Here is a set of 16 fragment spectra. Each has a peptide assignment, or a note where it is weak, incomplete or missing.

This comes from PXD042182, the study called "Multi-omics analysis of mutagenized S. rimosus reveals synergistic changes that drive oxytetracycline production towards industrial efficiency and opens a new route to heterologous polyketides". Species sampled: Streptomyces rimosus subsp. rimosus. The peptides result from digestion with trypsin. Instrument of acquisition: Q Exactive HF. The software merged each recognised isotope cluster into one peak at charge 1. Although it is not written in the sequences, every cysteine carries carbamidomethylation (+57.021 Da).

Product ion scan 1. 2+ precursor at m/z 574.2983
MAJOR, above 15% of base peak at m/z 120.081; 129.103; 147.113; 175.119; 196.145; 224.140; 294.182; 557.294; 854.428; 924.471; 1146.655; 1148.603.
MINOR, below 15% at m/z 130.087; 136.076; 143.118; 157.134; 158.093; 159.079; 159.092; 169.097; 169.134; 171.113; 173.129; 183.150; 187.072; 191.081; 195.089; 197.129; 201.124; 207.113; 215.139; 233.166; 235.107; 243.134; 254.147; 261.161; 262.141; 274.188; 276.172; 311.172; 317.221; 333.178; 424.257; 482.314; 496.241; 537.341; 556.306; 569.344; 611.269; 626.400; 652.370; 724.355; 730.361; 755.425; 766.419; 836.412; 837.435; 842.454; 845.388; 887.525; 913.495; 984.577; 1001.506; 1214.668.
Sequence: SFASWSPLPR
Confidence: very high
Elemental formula: C54H78N14O14
Error: -0.1 ppm
Share of listed intensity explained: 18%
Protein: Peptide chain release factor 1 (SRIMR7_36285, A0ABY3ZBE1)
Fragment ions:
immonium F: 120.081
y1-NH3: 158.093
immonium W: 159.092
y1: 175.119
a2: 207.113
b2: 235.107
y5-H2O(2+): 276.172
y4: 482.314
y5: 569.344
y6: 755.425
y7: 842.454
y8: 913.495

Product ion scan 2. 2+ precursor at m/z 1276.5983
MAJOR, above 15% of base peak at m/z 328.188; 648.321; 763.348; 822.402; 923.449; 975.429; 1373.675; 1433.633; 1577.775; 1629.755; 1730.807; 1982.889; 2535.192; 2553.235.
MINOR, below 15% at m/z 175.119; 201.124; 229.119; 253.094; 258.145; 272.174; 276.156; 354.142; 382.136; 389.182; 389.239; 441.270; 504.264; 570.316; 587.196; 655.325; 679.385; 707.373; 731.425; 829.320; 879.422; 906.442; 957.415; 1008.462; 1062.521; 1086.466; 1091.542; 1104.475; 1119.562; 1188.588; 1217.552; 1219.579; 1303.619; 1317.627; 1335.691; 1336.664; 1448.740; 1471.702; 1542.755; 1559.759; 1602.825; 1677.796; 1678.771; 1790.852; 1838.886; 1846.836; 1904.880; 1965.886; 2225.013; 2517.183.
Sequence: DLVLEHDTPVSELEPDDGSDLEK
Confidence: very high
Elemental formula: C108H170N26O45
Error: +0.3 ppm
Share of listed intensity explained: 62%
Protein: Bifunctional phosphoglucose/phosphomannose isomerase (SRIMR7_25100, A0ABY3ZAF5)
Fragment ions:
a2: 201.124
b2: 229.119
internal HD: 253.094
y2-H2O: 258.145
y2: 276.156
b3: 328.188
internal HDT: 354.142
internal EHD: 382.136
y3: 389.239
b4: 441.270
y4: 504.264
b5: 570.316
internal PDDGSD: 587.196
y6: 648.321
b6: 707.373
y7: 763.348
b7: 822.402
b8: 923.449
y9-H2O: 957.415
y9: 975.429
y10-H2O: 1086.466
y10: 1104.475
b10: 1119.562
b11-H2O: 1188.588
y11: 1217.552
b12-H2O: 1317.627
y13: 1433.633
b13: 1448.740
b14-H2O: 1559.759
b14: 1577.775
y15: 1629.755
y16: 1730.807
b17: 1904.880
y18: 1982.889
y20: 2225.013

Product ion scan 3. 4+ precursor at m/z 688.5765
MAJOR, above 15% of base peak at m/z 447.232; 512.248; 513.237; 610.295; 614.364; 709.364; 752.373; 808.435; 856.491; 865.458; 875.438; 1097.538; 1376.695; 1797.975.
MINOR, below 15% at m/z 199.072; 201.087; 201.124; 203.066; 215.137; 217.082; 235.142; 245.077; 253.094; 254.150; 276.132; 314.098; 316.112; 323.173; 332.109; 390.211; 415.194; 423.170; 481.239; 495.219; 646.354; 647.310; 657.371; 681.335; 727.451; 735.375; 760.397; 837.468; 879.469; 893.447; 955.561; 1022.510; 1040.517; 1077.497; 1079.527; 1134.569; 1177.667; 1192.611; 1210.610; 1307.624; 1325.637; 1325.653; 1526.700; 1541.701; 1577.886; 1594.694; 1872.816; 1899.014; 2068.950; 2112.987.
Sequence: EAVQAVHSAFGLDSESDEAVVYGGTGR
Confidence: very high
Elemental formula: C117H179N33O44
Error: -0.5 ppm
Share of listed intensity explained: 64%
Protein: Aspartokinase (ask1, A0ABY3Z3I3)
Fragment ions:
internal SE-H2O: 199.072
b2: 201.087
internal DS: 203.066
internal SE: 217.082
internal DE: 245.077
internal DSE-H2O: 314.098
internal DEA: 316.112
internal DSE: 332.109
y4: 390.211
y5: 447.232
b5-H2O: 481.239
b10-NH3(2+): 512.248
y6: 610.295
y7: 709.364
b7: 735.375
y8: 808.435
a9: 865.458
b9-H2O: 875.438
y9: 879.469
b9: 893.447
b10-H2O: 1022.510
b10: 1040.517
y21(2+): 1077.497
b11-H2O: 1079.527
b11: 1097.538
b12-H2O: 1192.611
b12: 1210.610
b13-H2O: 1307.624
b13: 1325.653
b18: 1872.816

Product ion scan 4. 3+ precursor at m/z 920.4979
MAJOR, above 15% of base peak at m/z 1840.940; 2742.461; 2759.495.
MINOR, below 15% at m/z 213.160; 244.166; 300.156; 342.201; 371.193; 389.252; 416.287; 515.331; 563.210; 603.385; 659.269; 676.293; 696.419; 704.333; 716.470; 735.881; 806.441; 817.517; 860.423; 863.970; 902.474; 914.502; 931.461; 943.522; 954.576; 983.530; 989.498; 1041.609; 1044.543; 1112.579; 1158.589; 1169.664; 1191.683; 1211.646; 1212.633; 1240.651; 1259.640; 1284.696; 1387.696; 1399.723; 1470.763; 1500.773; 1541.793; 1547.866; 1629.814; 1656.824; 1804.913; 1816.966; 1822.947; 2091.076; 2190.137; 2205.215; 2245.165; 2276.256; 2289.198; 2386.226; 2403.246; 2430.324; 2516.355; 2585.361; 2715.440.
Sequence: RVNGLGVSEAEVQTQGTNHIVVNIPK
Confidence: high
Elemental formula: C118H199N37O39
Error: -0.3 ppm
Share of listed intensity explained: 55%
Protein: Protein translocase subunit SecD (secD, A0ABY3ZA68)
Fragment ions:
y2: 244.166
internal AEV: 300.156
b7: 696.419
p-H2O(3+): 914.502
b10: 983.530
b19(2+): 989.498
b11: 1112.579
y11: 1191.683
b12: 1211.646
b18-H2O: 1822.947
b18: 1840.940
b20: 2091.076
b21: 2190.137
b22: 2289.198
b23-NH3: 2386.226
b23: 2403.246
b24: 2516.355
y25-H2O: 2585.361
p: 2759.495

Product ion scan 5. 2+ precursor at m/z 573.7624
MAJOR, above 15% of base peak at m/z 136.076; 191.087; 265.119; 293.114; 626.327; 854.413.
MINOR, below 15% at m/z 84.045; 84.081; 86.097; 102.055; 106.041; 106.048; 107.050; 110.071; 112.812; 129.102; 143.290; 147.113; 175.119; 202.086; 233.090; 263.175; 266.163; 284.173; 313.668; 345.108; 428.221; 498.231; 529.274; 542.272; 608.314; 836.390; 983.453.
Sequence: YEGGNPTGSHK
Confidence: very high
Elemental formula: C48H71N15O18
Error: +0.1 ppm
Share of listed intensity explained: 80%
Protein: Threonine synthase (thrC1, A0ABY3YSP5)
Fragment ions:
immonium E-H2O: 84.045
immonium K-NH3: 84.081
immonium E: 102.055
immonium H: 110.071
y1-H2O: 129.102
immonium Y: 136.076
y1: 147.113
a2: 265.119
y2-H2O: 266.163
y2: 284.173
b2: 293.114
y6(2+): 313.668
y5: 529.274
y6-H2O: 608.314
y6: 626.327
y9: 854.413
y10: 983.453

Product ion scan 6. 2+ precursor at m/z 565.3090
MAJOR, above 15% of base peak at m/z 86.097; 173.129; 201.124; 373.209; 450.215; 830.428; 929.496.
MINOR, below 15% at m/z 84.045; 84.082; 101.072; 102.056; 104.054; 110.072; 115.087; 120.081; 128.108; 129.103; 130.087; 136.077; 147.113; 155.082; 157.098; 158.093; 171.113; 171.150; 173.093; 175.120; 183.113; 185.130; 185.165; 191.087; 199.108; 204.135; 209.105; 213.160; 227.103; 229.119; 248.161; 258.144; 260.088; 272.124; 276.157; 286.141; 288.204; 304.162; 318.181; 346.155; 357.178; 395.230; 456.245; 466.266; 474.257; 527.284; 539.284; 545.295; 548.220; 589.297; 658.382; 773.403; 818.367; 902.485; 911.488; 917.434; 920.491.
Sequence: TVVGDLATPEK
Confidence: very high
Elemental formula: C49H84N12O18
Error: +0.7 ppm
Share of listed intensity explained: 70%
Protein: Oxidoreductase (SRIMR7_11770, A0ABY3YYB3)
Fragment ions:
immonium E-H2O: 84.045
immonium K-NH3: 84.082
immonium L/I: 86.097
immonium E: 102.056
y1-H2O: 129.103
y1-NH3: 130.087
y1: 147.113
internal AT-H2O: 155.082
internal VG: 157.098
internal TP-CO: 171.113
internal AT: 173.093
a2: 173.129
b2-H2O: 183.113
internal LA: 185.130
internal TP: 199.108
b2: 201.124
internal PE: 227.103
internal DL: 229.119
y2-H2O: 258.144
internal VGD: 272.124
y2: 276.157
internal GDL: 286.141
internal GDLA: 357.178
y3: 373.209
y4-H2O: 456.245
y4: 474.257
y5-H2O: 527.284
y5: 545.295
y6: 658.382
y7: 773.403
y8: 830.428
y9-H2O: 911.488
y9: 929.496

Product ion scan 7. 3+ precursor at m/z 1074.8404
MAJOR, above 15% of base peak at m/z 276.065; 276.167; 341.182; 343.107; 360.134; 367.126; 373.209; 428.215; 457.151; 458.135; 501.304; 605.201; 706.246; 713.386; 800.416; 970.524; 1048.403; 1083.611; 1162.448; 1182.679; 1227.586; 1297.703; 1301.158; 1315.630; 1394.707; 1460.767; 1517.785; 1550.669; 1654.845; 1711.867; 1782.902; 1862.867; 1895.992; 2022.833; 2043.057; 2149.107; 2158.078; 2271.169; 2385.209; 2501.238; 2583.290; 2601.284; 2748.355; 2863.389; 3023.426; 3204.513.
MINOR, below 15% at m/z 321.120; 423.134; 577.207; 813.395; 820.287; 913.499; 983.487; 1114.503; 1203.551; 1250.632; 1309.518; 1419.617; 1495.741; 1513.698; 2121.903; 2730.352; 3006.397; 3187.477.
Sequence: QACDFTDNLDFLAGHGYDVIGISPDKPEK
Confidence: very high
Elemental formula: C142H212N36O48S
Error: +0.6 ppm
Share of listed intensity explained: 78%
Protein: thioredoxin-dependent peroxiredoxin (bcp2, A0ABY3Z5G8)
Fragment ions:
internal CD: 276.065
internal PDK: 341.182
b3-NH3: 343.107
b3: 360.134
y3: 373.209
internal CDF: 423.134
internal SPDK: 428.215
b4-H2O: 457.151
b4-NH3: 458.135
y4: 501.304
b5-NH3: 605.201
b6-NH3: 706.246
y6: 713.386
y7: 800.416
b7-H2O: 820.287
y8: 913.499
y9: 970.524
b9-NH3: 1048.403
y10: 1083.611
b10-H2O: 1162.448
y11: 1182.679
b22-NH3(2+): 1203.551
y23(2+): 1250.632
y12: 1297.703
y24(2+): 1301.158
b11-H2O: 1309.518
y13: 1460.767
y14: 1517.785
b14-H2O: 1550.669
y15: 1654.845
y16: 1711.867
y17: 1782.902
y18: 1895.992
b18-H2O: 2022.833
y19: 2043.057
b19-H2O: 2121.903
y20: 2158.078
y21: 2271.169
y22: 2385.209
y24-H2O: 2583.290
y24: 2601.284
y25-H2O: 2730.352
y25: 2748.355
y26: 2863.389
y27-NH3: 3006.397
y27: 3023.426

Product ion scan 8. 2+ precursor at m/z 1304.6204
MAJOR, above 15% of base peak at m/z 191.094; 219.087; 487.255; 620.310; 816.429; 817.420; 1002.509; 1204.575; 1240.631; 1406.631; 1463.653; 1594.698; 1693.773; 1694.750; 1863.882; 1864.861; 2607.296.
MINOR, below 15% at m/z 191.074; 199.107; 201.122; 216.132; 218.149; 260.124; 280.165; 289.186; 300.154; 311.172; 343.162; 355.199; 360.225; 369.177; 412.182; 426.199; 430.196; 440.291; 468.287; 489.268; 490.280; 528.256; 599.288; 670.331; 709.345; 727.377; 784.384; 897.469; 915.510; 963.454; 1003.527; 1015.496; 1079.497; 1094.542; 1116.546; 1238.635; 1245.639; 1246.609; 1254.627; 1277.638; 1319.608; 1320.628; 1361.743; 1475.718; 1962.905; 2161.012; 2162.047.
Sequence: TASTSPTVGIVMGSDSDWPVMEAAAK
Confidence: very high
Elemental formula: C111H178N28O40S2
Error: +2.5 ppm
Share of listed intensity explained: 49%
Protein: N5-carboxyaminoimidazole ribonucleotide mutase (purE, A0ABY3Z507)
Fragment ions:
internal PT: 199.107
y2-NH3: 201.122
y2: 218.149
b3: 260.124
y3: 289.186
b4-H2O: 343.162
internal PTVG: 355.199
y4: 360.225
b5-H2O: 430.196
y5: 489.268
internal PVMEAA: 599.288
y6: 620.310
b9-H2O: 784.384
y8: 816.429
b10-H2O: 897.469
y9: 1002.509
y11: 1204.575
y12: 1319.608
y13: 1406.631
y14: 1463.653
y15: 1594.698
y16: 1693.773
y18: 1863.882
y19: 1962.905
y21: 2161.012

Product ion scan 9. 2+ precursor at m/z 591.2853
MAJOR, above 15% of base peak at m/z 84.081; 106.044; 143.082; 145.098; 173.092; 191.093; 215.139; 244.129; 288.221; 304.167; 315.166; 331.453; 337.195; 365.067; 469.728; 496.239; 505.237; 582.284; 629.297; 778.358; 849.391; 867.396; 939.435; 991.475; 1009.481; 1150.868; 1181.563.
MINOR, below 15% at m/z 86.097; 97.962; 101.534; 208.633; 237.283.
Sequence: ATWHHLCTR
Confidence: moderate
Fragment ions:
immonium L/I: 86.097
a2: 145.098
b2: 173.092
b4: 496.239
y7(2+): 505.237
p-H2O(2+): 582.284
y7-H2O: 991.475
y7: 1009.481
p: 1181.563

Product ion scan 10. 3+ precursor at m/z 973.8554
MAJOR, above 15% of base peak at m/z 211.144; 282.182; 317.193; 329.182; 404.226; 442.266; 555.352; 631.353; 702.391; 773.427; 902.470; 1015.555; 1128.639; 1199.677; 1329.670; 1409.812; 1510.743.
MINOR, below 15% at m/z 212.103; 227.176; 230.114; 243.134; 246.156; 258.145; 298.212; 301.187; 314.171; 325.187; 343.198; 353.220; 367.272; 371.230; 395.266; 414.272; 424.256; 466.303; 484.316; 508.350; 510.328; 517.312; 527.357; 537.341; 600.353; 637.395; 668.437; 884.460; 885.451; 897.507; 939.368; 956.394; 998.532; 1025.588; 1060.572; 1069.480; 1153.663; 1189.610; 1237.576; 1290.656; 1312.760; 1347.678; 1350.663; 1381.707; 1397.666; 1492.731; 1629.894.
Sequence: ASAVLILNDYETGYPIAILEAANISAAR
Confidence: very high
Elemental formula: C131H211N33O42
Error: +1.9 ppm
Share of listed intensity explained: 92%
Protein: Alanine dehydrogenase (SRIMR7_37745, A0ABY3ZEW4)
Fragment ions:
internal PI: 211.144
b3-H2O: 212.103
internal LI: 227.176
b3: 230.114
internal LE: 243.134
y2: 246.156
internal SAV: 258.145
internal PIA: 282.182
internal IAI: 298.212
a4: 301.187
internal LEA: 314.171
y3: 317.193
b4: 329.182
internal ISAA: 343.198
internal SAVL: 371.230
internal PIAI: 395.266
y4: 404.226
a5: 414.272
b5-H2O: 424.256
b5: 442.266
internal PIAIL: 508.350
y5: 517.312
a6: 527.357
b6-H2O: 537.341
b6: 555.352
y6: 631.353
internal PIAILE: 637.395
b7: 668.437
y7: 702.391
y8: 773.427
y9-H2O: 884.460
y9-NH3: 885.451
b9: 897.507
y9: 902.470
y10-NH3: 998.532
y10: 1015.555
b10: 1060.572
y11: 1128.639
b11: 1189.610
y12: 1199.677
b12: 1290.656
y13: 1312.760
b13-H2O: 1329.670
b13: 1347.678
y14: 1409.812
b14-H2O: 1492.731
b14: 1510.743
y16: 1629.894

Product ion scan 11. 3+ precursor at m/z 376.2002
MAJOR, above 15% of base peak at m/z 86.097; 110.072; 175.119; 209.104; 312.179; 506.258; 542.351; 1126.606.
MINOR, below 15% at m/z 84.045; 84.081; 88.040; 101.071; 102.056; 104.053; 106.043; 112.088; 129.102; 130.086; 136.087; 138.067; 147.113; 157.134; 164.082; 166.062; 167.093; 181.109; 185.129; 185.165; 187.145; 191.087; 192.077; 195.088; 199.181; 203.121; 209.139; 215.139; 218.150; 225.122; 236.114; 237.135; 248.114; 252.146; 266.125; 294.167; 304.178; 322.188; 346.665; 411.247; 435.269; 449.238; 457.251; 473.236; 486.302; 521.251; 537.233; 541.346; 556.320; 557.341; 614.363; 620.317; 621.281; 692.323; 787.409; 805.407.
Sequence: HALIADGHHR
Confidence: very high
Elemental formula: C48H75N19O13
Error: -0.4 ppm
Share of listed intensity explained: 63%
Protein: SpoOJ or ParA or ParB or repB family protein (SRIMR7_32205, A0ABY3ZAM0)
Fragment ions:
immonium L/I: 86.097
immonium D: 88.040
immonium H: 110.072
immonium R-NH3: 112.088
internal AL-CO: 157.134
internal GH-CO: 167.093
y1: 175.119
a2: 181.109
internal AL: 185.129
internal GH: 195.088
b2: 209.104
y3(2+): 225.122
y2-H2O: 294.167
b3-H2O: 304.178
y2: 312.179
b3: 322.188
y6(2+): 346.665
b4: 435.269
y3: 449.238
y4: 506.258
y5: 621.281
y6: 692.323
y7: 805.407

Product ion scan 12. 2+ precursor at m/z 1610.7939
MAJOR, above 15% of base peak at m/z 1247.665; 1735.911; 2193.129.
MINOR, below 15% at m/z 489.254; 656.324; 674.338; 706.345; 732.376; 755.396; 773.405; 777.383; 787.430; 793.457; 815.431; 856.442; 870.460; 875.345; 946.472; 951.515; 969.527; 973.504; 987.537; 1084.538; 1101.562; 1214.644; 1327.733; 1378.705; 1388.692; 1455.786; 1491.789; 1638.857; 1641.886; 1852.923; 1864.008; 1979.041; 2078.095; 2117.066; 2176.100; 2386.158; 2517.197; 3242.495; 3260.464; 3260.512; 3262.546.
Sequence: VDGEVLEDGVAQGVSYTIGSGELLDGIDDAVK
Confidence: low
Fragment ions:
y14: 1388.692
y18: 1852.923

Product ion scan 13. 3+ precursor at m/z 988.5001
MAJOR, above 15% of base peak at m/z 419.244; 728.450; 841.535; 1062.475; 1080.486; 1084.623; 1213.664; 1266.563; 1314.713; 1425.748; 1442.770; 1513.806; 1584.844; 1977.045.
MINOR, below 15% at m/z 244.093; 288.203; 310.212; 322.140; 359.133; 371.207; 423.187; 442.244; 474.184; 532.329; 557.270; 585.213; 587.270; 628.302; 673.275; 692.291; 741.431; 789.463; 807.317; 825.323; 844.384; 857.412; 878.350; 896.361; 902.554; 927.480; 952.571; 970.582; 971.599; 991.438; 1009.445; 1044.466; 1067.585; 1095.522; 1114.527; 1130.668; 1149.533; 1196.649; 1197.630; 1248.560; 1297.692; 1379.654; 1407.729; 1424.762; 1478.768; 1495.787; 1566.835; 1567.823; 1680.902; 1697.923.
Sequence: TGYTTDADALAWLAAQTENELPVIMLR
Confidence: very high
Elemental formula: C131H207N33O43S
Error: +1.3 ppm
Share of listed intensity explained: 83%
Protein: DNA polymerase I (polA2, A0ABY3Z8J2)
Fragment ions:
internal EN: 244.093
y2: 288.203
internal LPV: 310.212
b3: 322.140
internal LAW: 371.207
y3: 419.244
b4: 423.187
internal ALAW: 442.244
internal TENE: 474.184
y4: 532.329
b7-H2O: 692.291
y6: 728.450
b8-H2O: 807.317
b8: 825.323
y7: 841.535
b9-H2O: 878.350
b9: 896.361
y8-H2O: 952.571
y8: 970.582
b10-H2O: 991.438
b10: 1009.445
b11-H2O: 1062.475
y9-NH3: 1067.585
b11: 1080.486
y9: 1084.623
y10: 1213.664
b12-H2O: 1248.560
b12: 1266.563
y11-NH3: 1297.692
y11: 1314.713
b13: 1379.654
y12-H2O: 1424.762
y12-NH3: 1425.748
y12: 1442.770
y13-H2O: 1495.787
y13: 1513.806
y14-H2O: 1566.835
y14-NH3: 1567.823
y14: 1584.844
y15-NH3: 1680.902
y15: 1697.923

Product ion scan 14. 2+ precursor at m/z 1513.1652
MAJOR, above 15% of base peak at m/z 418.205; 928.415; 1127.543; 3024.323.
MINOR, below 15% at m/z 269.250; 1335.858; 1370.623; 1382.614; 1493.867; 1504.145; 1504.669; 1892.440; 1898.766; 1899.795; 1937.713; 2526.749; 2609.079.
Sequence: TAQSHSGGNTQQNAGTDQDAKPGSGPDGGER
Confidence: low
Fragment ions:
y4: 418.205
y10: 928.415
y12: 1127.543
y14: 1370.623
b14: 1382.614
p-H2O(2+): 1504.145
p-NH3(2+): 1504.669
b19: 1898.766

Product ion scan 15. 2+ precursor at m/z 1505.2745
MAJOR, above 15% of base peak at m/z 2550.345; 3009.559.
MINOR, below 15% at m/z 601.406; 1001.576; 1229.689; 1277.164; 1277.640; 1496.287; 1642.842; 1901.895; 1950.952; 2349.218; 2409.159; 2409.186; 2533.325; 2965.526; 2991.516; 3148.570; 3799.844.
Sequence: LTEDPNVSVAVIEGGPSDIDREDVLTLR
Confidence: low
Fragment ions:
y5: 601.406
y8: 1001.576
y10: 1229.689
y15: 1642.842
b23: 2409.159
y24-H2O: 2533.325
p: 3009.559

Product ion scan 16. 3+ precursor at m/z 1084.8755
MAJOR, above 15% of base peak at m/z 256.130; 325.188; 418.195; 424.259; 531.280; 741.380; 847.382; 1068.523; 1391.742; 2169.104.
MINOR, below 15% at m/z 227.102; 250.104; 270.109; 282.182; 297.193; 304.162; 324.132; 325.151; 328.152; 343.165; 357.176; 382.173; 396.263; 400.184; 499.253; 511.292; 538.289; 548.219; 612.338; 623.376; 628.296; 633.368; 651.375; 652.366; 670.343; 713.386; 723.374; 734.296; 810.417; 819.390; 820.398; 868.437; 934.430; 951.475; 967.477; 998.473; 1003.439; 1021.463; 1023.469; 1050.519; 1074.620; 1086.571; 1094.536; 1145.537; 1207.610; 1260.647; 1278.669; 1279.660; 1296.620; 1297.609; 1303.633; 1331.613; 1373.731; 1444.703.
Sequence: ALLGADAEPETPLLPGGLVSSPDGMFWLPASSG
Confidence: high
Elemental formula: C147H226N34O47S
Error: -0.4 ppm
Share of listed intensity explained: 59%
Protein: FAD-dependent oxidoreductase LodB (lodB, A0ABY3YV40)
Fragment ions:
y3: 250.104
internal PAS: 256.130
internal PDG: 270.109
internal LPA: 282.182
internal LPGG: 325.188
internal PET: 328.152
internal PASS: 343.165
internal LGAD: 357.176
y5-H2O: 400.184
y5: 418.195
internal PGGLV: 424.259
internal PGGLVS: 511.292
y6: 531.280
internal PETPL: 538.289
internal PDGMF: 548.219
b7: 612.338
internal PETPLL: 651.375
a8: 713.386
b8-H2O: 723.374
internal PDGMFW: 734.296
b8: 741.380
b10: 967.477
b11-H2O: 1050.519
b11: 1068.523
b13-H2O: 1260.647
b13: 1278.669
b14-H2O: 1373.731
b14: 1391.742